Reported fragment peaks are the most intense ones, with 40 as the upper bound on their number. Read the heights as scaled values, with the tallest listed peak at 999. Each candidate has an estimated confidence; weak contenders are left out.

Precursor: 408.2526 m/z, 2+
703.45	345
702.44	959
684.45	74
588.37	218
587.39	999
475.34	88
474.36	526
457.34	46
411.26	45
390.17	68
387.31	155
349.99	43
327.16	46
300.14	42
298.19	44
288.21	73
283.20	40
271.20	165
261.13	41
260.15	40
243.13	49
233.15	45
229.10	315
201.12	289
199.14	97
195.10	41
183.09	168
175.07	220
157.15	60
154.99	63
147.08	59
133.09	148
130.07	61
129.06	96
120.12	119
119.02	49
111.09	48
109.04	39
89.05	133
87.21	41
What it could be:
* IDLSVLR | near certain
Calculated monoisotopic mass: 814.4913 Da; Error: -0.7 ppm; Share of listed intensity explained: 74%; Backbone bonds with an ion: 6 of 6; Protein: Transcription antitermination protein NusB (nusB, B8I3B0); Position in protein: 78-84; Measured neutral mass: 814.491 Da; Stretches of unproven order: none
Assigned peaks:
703.45	345 [y6 13C]
702.44	959 [y6]
684.45	74 [y6-18]
588.37	218 [y5 13C]
587.39	999 [y5]
475.34	88 [y4 13C]
474.36	526 [y4]
457.34	46 [y4-17]
411.26	45 [b4-18]
390.17	68 [n/a]
387.31	155 [y3]
349.99	43 [n/a]
327.16	46 [n/a]
300.14	42 [n/a]
298.19	44 [n/a]
288.21	73 [y2]
283.20	40 [n/a]
271.20	165 [y2-17]
261.13	41 [n/a]
260.15	40 [n/a]
243.13	49 [n/a]
233.15	45 [n/a]
229.10	315 [b2]
201.12	289 [a2]
199.14	97 [n/a]
195.10	41 [n/a]
183.09	168 [n/a]
175.07	220 [y1]
157.15	60 [y1-18]
154.99	63 [n/a]
147.08	59 [n/a]
133.09	148 [n/a]
130.07	61 [n/a]
129.06	96 [n/a]
120.12	119 [n/a]
119.02	49 [n/a]
111.09	48 [n/a]
109.04	39 [n/a]
89.05	133 [n/a]
87.21	41 [n/a]

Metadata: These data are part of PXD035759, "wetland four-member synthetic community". Conditions of this sample: organism: Ruminiclostridium cellulolyticum + Desulfovibrio vulgaris + Methanospirillum hungatei + Methanosaeta concilii; strain: H10 + Hildenborough + JF-1 + GP6; material: cells (quad-culture cell pellet); medium: modified VM medium with 10 g/L cellulose. Proteolysis was carried out with trypsin. MS/MS on LTQ Orbitrap Elite, fragmentation by HCD. MS2 resolution: low (0.5 m/z tolerance).